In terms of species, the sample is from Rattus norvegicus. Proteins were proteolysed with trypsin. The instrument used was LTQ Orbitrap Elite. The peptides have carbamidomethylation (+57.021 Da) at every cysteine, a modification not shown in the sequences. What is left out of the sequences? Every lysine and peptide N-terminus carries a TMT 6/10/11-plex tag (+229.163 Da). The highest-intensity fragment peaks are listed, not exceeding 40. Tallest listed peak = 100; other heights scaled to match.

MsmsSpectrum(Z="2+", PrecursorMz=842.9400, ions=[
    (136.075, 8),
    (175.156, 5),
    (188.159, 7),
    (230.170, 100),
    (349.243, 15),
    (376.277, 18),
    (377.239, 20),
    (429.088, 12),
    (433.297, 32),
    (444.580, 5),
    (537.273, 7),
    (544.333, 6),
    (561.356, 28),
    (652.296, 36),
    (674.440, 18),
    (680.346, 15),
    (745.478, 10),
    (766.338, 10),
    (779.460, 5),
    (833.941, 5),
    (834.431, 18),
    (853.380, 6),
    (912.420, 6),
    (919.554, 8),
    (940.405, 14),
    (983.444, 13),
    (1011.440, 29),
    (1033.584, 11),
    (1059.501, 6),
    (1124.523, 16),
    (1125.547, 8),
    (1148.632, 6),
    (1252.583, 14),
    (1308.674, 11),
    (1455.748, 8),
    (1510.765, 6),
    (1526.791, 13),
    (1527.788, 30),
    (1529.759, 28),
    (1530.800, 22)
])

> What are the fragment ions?
376.277 [y1 +K]; 433.297 [y2 +G]; 561.356 [y3 +Q]; 674.440 [y4 +I]; 745.478 [y5 +A]; 1033.584 [y8 +NSS]; 377.239 [b1 +F]; 537.273 [b2 +C]; 652.296 [b3 +D]; 766.338 [b4 +N]; 853.380 [b5 +S]; 940.405 [b6 +S]; 1011.440 [b7 +A]; 1124.523 [b8 +I]; 1252.583 [b9 +Q]; 544.333 [y3-NH3]; 349.243 [a1]; 983.444 [a7]; 833.941 [p-H2O^2+]; 834.431 [p-NH3^2+]; 230.170 [whole tag]

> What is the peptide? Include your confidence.
FCDNSSAIQGK (99%)

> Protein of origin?
Phosphoribosylformylglycinamidine synthase (Pfas, D4AB17), residues 269 to 279.

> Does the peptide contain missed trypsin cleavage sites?
It has none.